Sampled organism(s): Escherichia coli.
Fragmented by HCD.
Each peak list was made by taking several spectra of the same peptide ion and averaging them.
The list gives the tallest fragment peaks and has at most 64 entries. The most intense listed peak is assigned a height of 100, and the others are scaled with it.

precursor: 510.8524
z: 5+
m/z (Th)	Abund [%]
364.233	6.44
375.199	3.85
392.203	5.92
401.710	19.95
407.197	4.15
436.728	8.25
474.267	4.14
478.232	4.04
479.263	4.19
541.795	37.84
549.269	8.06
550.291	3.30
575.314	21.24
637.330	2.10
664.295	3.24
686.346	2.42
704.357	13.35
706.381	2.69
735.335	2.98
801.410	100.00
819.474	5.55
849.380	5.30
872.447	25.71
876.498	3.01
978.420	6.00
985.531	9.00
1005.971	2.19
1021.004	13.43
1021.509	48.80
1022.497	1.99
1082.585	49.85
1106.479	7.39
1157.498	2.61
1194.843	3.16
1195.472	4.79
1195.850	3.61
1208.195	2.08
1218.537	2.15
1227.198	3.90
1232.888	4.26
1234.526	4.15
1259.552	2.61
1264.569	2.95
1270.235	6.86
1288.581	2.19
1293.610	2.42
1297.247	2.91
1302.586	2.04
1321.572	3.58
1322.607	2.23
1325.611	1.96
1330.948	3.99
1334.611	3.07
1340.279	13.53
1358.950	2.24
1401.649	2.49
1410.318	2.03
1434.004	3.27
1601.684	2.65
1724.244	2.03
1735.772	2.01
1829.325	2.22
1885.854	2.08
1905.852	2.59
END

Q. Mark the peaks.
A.
* 364.233 = b3
* 375.199 = y3
* 392.203 = y7-H2O²⁺
* 436.728 = y8²⁺
* 474.267 = y4
* 479.263 = b4
* 541.795 = y10²⁺
* 575.314 = y5
* 637.330 = b6
* 686.346 = y6-H2O
* 704.357 = y6
* 801.410 = y7
* 872.447 = y8
* 985.531 = y9
* 1082.585 = y10

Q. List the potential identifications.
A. IHLDASMSC(cam)AGDPIPLAPETVAER
Match confidence: secure, 99%

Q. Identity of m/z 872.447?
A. That peak, m/z 872.447, is y8: the last 8 residues (APETVAER), charge 1+.

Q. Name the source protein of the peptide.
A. D-tagatose-1,6-bisphosphate aldolase subunit GatZ (gatZ, P0C8J8), residues 121 to 144.